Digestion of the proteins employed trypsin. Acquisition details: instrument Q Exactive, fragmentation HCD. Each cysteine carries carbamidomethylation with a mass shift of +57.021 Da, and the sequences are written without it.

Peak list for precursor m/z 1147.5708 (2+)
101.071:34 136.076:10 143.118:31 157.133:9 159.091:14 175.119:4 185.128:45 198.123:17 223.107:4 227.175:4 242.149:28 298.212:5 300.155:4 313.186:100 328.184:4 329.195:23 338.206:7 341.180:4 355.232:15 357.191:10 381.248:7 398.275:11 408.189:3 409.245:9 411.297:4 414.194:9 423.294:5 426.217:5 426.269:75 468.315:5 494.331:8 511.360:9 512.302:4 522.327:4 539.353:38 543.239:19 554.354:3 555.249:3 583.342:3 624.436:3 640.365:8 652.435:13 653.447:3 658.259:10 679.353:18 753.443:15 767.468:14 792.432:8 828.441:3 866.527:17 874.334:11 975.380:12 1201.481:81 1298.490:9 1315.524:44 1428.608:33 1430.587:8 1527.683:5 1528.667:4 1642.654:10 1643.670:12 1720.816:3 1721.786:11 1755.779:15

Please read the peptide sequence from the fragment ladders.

The precursor ion (m/z 1147.5708, charge 2+) has a neutral mass of 2293.127 Da.

We read the y series from the C-terminus, starting from water plus a proton (19.018):
y? 300.155: +281.137 = a gap (residues unknown)
y? 414.194: +114.039 = N
y? 543.239: +129.045 = E
y? 658.259: +115.020 = D
y? 874.334: +216.075 = a gap that may be D + T, or E + S (this step gives no order)
y? 975.380: +101.046 = T
y? 1201.481: +226.101 = a gap that may be E + P (this step gives no order)
y? 1315.524: +114.043 = N
y? 1428.608: +113.084 = L/I
y? 1527.683: +99.075 = V
y? 1755.779: +228.096 = a gap that may be D + L/I, or E + V, or M + P, or N + N (this step gives no order)
From the final y ion to the whole peptide (MH+): 538.36 = a gap (residues unknown)

Reading the b ions from the N-terminus, with a proton (1.007) as the start:
b2 185.128: +184.121 = a gap that may be A + L/I (this step gives no order)
b3 313.186: +128.058 = Q
b4 426.269: +113.083 = L/I
b5 539.353: +113.084 = L/I
b6 652.435: +113.082 = L/I
b7 767.468: +115.033 = D
b8 866.527: +99.059 = V

Reading, N- to C-terminus: [184.121]QLLLDVLN[226.101]T[216.075]DEN[281.137] (unresolved stretches are given as masses). L stands for leucine or isoleucine, which have the same mass.

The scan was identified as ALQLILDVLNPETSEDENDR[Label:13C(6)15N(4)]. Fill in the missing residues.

AL accounts for the 184.121 gap (calc. 184.121).
PE accounts for the 226.101 gap (calc. 226.095).
SE accounts for the 216.075 gap (calc. 216.075).
DR[Label:13C(6)15N(4)] accounts for the 281.137 gap (calc. 281.136).
Whole peptide: calculated 2293.131 Da, measured 2293.127.

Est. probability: 0.99
Peaks accounted for: {"313.186": "b3", "1201.481": "y10", "426.269": "b4", "185.128": "b2", "1315.524": "y11", "539.353": "b5", "101.071": "immonium Q", "1428.608": "y12", "242.149": "LQ internal", "543.239": "y4", "866.527": "b8", "1755.779": "y15", "355.232": "LQL internal", "767.468": "b7", "652.435": "b6", "975.380": "y8", "874.334": "y7", "398.275": "a4", "658.259": "y5", "409.245": "b4-NH3", "157.133": "a2", "511.360": "a5", "414.194": "y3", "1298.490": "y11-NH3", "1527.683": "y13", "468.315": "LQLI internal", "227.175": "LI internal", "522.327": "b5-NH3", "328.184": "LDV internal", "300.155": "y2"}